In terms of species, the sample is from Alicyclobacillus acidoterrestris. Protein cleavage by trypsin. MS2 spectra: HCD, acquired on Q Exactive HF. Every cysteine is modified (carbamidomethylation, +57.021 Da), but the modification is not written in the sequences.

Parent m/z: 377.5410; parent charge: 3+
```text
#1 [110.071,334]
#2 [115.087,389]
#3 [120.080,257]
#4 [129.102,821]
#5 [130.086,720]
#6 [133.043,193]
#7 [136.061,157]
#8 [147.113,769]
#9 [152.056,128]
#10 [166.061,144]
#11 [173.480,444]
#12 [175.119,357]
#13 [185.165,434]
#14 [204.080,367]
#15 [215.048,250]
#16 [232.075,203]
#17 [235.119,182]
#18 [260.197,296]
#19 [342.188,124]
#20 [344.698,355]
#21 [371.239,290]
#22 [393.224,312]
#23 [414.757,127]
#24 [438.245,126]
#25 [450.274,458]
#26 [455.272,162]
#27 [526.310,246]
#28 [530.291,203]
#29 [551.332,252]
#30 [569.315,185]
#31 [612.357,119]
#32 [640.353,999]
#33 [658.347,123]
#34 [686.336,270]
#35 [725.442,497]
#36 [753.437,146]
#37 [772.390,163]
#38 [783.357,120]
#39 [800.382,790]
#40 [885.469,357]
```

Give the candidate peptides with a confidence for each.
ACANRLANLK, probability 98%

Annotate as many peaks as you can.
[(129.10, "y1-H2O"), (130.09, "y1-NH3"), (133.04, "imm(C(cam))"), (147.11, "y1"), (204.08, "a2"), (232.08, "b2"), (260.20, "y2"), (342.19, "int ANR"), (414.76, "y7(2+)"), (450.27, "y8(2+)"), (455.27, "int ANRL"), (530.29, "y9(2+)"), (658.35, "a6"), (686.34, "b6")]

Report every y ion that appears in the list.
y1, y2, y7, y8 and y9.

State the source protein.
Dihydroorotate dehydrogenase (quinone) (pyrD, T0BUZ2), residues 122 to 131.

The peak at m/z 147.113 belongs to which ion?
m/z 147.113 = y1; the last residue (K), charge 1+.